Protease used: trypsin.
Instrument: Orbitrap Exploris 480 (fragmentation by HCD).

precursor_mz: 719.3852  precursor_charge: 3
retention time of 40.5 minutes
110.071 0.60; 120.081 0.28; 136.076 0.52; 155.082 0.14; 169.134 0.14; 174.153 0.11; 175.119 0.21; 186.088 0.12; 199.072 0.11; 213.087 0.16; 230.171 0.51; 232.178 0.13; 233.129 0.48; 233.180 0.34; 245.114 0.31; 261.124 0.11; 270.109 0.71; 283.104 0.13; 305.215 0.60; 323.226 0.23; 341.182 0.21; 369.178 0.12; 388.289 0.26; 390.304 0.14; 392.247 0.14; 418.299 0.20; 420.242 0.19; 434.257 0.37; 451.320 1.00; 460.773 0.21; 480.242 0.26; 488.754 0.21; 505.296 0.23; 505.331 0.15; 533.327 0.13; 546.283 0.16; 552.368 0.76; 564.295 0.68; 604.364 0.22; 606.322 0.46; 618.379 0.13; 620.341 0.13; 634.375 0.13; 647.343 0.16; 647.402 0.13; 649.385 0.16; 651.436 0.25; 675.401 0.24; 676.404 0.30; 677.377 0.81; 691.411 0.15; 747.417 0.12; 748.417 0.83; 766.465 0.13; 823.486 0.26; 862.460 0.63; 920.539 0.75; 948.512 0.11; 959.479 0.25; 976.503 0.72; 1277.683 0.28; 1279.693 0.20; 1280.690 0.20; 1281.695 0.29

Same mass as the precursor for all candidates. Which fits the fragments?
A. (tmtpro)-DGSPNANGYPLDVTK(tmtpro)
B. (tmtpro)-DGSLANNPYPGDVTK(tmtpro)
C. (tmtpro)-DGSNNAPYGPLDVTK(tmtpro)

B

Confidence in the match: 99%
Marked peaks:
* 136.076 = immonium Y
* 155.082 = int. PG
* 186.088 = int. AN
* 233.129 = int. PY-CO
* 261.124 = int. PY
* 270.109 = int. PGD
* 305.215 = cleaved tag
* 369.178 = int. PGDV
* 392.247 = a1+
* 420.242 = b1+
* 451.320 = y1+
* 460.773 = y6++
* 546.283 = b3-H2O+
* 552.368 = y2+
* 564.295 = b3+
* 649.385 = a4+
* 651.436 = y3+
* 677.377 = b4+
* 748.417 = b5+
* 766.465 = y4+
* 823.486 = y5+
* 862.460 = b6+
* 920.539 = y6+
* 948.512 = a7+
* 959.479 = b7-NH3+
* 976.503 = b7+